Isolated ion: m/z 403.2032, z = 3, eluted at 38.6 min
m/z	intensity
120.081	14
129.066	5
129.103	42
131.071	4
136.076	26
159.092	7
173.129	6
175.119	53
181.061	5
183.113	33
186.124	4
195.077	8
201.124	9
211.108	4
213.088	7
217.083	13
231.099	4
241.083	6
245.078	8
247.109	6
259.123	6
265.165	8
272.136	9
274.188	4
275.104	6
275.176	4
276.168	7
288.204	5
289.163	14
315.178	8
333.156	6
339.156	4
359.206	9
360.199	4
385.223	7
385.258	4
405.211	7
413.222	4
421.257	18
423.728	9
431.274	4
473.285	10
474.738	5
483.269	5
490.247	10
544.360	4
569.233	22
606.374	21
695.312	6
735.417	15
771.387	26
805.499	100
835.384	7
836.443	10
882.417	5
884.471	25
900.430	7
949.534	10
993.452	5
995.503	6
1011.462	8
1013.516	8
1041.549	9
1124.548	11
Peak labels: y(1) +R at 175.119, y(2) +V at 274.188, y(3) +F at 421.257, y(5) +GK at 606.374, y(6) +E at 735.417, y(8)^2+ +DE at 490.247, y(6)-18^2+ at 359.206, y(7)-18^2+ at 423.728, b(2)-18 at 211.108, a(2) at 201.124, immonium F at 120.081
Likeliest peptide: EVDEEGKFVR, near certain, 99%
Modified residues: none; Molecular formula: C52H82N14O19; Calculated monoisotopic mass: 1206.5881 Da; Mass error: -0.2 ppm; Bond coverage: 6 of 9; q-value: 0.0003; Organism: Homo sapiens; Neutral mass: 1206.588 Da

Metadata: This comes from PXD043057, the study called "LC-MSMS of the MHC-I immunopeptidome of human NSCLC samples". The sample under study is from Homo sapiens. Recorded for this sample: material: lung tumor tissue; clinical group: non-small cell lung carcinoma; extract: MHC class I immunoprecipitation (W6/32), eluted peptides. No enzymatic digestion preceded the measurement of these peptides. The instrument in this experiment was orbitrap.